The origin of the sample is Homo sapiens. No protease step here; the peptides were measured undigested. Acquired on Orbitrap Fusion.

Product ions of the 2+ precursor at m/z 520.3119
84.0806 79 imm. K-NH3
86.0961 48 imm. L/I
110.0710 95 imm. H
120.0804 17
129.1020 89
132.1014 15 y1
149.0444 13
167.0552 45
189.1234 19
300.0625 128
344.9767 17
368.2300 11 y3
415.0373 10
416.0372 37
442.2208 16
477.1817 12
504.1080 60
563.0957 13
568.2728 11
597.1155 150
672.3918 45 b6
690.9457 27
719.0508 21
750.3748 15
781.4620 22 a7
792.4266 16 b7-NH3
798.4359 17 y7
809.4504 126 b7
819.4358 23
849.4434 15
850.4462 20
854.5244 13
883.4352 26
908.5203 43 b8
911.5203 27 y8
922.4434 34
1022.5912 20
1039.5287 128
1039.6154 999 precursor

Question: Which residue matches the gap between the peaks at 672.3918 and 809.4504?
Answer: Gap: 137.0586 | Match: histidine (H) | Residue mass: 137.0589

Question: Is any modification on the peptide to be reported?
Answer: No reportable modification.

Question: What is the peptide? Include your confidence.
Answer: KLETSLHVL (confidence 0.99)

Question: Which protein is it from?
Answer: Nesprin-2 (SYNE2, Q8WXH0), residues 3157 to 3165.